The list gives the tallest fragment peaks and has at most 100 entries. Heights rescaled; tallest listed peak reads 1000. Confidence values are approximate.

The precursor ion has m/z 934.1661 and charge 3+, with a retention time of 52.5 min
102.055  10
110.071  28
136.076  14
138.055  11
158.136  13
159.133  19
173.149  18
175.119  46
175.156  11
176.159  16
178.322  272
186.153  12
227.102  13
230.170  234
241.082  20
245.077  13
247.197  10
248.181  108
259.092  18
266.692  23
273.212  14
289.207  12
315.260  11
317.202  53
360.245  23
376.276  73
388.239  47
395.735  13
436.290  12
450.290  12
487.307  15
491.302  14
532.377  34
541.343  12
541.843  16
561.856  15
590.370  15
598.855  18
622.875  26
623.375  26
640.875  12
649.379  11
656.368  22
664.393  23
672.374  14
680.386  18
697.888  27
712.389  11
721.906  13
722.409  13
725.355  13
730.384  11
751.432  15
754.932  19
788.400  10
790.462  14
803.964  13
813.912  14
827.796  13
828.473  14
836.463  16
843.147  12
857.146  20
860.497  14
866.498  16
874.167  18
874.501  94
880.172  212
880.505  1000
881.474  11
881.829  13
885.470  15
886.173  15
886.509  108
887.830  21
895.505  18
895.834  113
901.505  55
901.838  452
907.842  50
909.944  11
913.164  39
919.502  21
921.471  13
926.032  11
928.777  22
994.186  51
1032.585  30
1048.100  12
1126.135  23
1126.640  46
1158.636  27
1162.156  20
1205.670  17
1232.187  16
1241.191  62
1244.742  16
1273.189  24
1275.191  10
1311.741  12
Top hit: [TMT6plex]-SAPGK[TMT6plex]LS[Phospho]MDMLVLEEEK[TMT6plex]R
Conf.: 90%
Other contenders: none close
Modifications: a TMT 6/10/11-plex tag on the N-terminus, a TMT 6/10/11-plex tag on K5, phosphorylation on S7 and a TMT 6/10/11-plex tag on K17
Molecular formula: C110[13C]12H210N26[15N]3O38PS2
Theoretical neutral mass: 2799.4884 Da
Precursor error: -4.3 ppm
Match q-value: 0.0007
Organism: Mus musculus
Observed mass: 2799.476 Da
Residues whose order the peaks leave open: P3-K5, L6-M10, L11-V12
Peaks accounted for:
- 102.055: imm E
- 175.119: y1
- 230.170: cleaved tag
- 266.692: y2 2+
- 289.207: a1
- 317.202: b1
- 360.245: a2
- 388.239: b2
- 395.735: y4 2+
- 450.290: b5 2+
- 532.377: y2
- 541.343: b7-H3PO4 2+
- 541.843: b7-H3PO4 2+ isotope
- 622.875: y8 2+
- 623.375: y8 2+ isotope
- 790.462: y4
- 901.505: parent-H3PO4 3+
- 919.502: y5
- 1032.585: y6
- 1244.742: y8

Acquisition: The origin of the sample is Mus musculus. Experimental condition: strain: C57BL/6J; material: quadriceps muscle; extract: TiO2 phosphopeptide enrichment (acetyl-lysine flow-through); sex: male; mixed groups: young, aged, aged + Corylin, pooled reference. Proteins were cut into peptides with trypsin. Data acquired on Orbitrap Fusion Lumos.